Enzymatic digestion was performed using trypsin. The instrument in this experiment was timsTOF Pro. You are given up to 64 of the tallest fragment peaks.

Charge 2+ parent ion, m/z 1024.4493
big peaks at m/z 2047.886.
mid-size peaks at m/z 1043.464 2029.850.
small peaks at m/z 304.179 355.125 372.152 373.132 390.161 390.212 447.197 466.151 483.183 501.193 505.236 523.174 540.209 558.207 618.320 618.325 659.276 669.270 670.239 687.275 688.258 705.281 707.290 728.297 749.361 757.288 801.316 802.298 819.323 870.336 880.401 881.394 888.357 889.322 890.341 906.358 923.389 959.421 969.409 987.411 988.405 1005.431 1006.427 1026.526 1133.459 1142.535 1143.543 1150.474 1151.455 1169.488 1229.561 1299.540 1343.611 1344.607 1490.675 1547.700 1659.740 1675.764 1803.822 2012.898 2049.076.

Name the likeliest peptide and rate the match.
EDQQGFNSVYMMLDSGAR (confidence 0.99)

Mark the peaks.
{"355.125": "b3-H2O+", "372.152": "int DQQ", "373.132": "b3+", "390.212": "y4+", "447.197": "int QGFN", "483.183": "b4-H2O+", "501.193": "b4+", "505.236": "y5+", "540.209": "b5-H2O+", "558.207": "b5+", "618.320": "y6+", "687.275": "b6-H2O+", "688.258": "b6-NH3+", "705.281": "b6+", "749.361": "y7+", "801.316": "b7-H2O+", "802.298": "b7-NH3+", "819.323": "b7+", "880.401": "y8+", "888.357": "b8-H2O+", "889.322": "b8-NH3+", "906.358": "b8+", "987.411": "b9-H2O+", "988.405": "b9-NH3+", "1005.431": "b9+", "1043.464": "y9+", "1142.535": "y10+", "1143.543": "y10+ M+1", "1150.474": "b10-H2O+", "1151.455": "b10-NH3+", "1229.561": "y11+", "1299.540": "b11+", "1343.611": "y12+", "1344.607": "y12+ M+1", "1490.675": "y13+", "1547.700": "y14+", "1675.764": "y15+", "1803.822": "y16+", "2047.886": "precursor+"}

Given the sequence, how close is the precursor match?
Against the calculated m/z of 1024.4460, the error is +3.2 ppm.

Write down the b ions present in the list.
b3, b4, b5, b6, b7, b8, b9 and b11.

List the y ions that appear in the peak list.
y4, y5, y6, y7, y8, y9, y10, y11, y12, y13, y14, y15 and y16.